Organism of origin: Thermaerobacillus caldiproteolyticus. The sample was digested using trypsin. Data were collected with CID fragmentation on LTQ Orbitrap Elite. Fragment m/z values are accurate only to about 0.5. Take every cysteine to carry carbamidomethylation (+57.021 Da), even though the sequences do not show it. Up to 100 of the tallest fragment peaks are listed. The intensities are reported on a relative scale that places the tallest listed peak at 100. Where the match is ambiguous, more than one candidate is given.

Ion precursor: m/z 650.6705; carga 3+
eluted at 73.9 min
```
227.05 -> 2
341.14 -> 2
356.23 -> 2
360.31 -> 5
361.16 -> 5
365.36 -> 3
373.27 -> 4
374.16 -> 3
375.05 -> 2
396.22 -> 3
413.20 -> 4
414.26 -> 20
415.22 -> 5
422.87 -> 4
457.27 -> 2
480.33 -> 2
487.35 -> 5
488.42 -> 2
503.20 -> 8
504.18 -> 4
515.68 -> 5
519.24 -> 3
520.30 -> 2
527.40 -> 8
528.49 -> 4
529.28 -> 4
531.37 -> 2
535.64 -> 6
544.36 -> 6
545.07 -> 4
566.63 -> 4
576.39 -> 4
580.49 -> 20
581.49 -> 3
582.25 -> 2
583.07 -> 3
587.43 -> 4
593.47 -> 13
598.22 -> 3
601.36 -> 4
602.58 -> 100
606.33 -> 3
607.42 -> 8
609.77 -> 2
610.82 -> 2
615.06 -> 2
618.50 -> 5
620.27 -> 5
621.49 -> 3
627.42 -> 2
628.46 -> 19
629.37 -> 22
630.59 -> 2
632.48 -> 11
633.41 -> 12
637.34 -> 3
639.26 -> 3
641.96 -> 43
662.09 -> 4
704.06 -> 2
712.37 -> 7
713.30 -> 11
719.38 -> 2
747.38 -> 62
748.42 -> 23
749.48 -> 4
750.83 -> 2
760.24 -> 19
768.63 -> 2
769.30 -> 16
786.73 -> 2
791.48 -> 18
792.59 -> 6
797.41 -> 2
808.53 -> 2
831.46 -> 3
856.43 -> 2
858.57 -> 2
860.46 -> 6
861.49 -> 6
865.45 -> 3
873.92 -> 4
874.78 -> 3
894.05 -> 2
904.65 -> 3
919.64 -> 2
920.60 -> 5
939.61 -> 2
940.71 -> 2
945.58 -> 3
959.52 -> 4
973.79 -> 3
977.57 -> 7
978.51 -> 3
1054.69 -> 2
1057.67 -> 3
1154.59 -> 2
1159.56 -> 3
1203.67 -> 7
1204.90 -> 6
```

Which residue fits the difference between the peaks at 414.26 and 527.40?
They sit 113.14 apart, and that matches leucine or isoleucine (L/I) (residue mass 113.08).

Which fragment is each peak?
y4 (414.26) | y5 +I (527.40) | y6 +T (628.46) | y7 +Y (791.48) | y8 +E (920.60) | y9 +G (977.57) | y11 +PE (1203.67) | y11(2+) (602.58) | y15(2+) (858.57) | b4 (519.24) | b6 +EV (747.38) | b10 (1159.56) | b10(2+) (580.49) | b12(2+) +YT (712.37) | b13(2+) +I (769.30) | y11-18(2+) (593.47) | b3-18 (373.27) | b13-18(2+) or b13-17(2+) (760.24) | y4+i (415.22) | b6+i (748.42) | y7+i (792.59) | y9+i (978.51)

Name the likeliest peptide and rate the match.
SFRQEVPEGEYTIPIGK (firm)